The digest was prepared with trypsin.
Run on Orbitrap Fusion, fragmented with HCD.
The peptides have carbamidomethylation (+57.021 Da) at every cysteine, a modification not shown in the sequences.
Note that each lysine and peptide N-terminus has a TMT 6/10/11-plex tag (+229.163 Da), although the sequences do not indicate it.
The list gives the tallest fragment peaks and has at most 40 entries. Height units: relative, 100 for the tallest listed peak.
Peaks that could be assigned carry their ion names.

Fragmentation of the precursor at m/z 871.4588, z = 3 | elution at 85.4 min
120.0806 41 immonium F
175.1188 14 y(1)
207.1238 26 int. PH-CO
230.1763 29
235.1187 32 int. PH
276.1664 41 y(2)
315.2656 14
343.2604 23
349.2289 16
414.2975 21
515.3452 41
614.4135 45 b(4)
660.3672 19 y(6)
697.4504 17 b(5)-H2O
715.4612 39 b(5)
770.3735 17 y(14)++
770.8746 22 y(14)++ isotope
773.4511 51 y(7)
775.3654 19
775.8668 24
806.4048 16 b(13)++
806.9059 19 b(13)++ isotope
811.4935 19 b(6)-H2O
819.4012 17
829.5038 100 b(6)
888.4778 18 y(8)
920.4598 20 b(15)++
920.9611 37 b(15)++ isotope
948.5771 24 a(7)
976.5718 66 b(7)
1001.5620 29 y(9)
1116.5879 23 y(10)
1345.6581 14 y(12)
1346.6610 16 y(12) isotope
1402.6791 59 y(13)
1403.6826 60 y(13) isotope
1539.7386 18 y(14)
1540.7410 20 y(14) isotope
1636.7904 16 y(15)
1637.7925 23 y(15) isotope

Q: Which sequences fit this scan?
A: IATVTNFPHGNDDIDIALAETR, firm

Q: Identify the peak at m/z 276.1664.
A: You are looking at y(2) at m/z 276.1664, which corresponds to the last 2 residues (TR), charge 1+.

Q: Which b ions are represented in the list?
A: b4, b5, b6, b7, b13 and b15.

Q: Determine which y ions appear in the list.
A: y1, y2, y6, y7, y8, y9, y10, y12, y13, y14 and y15.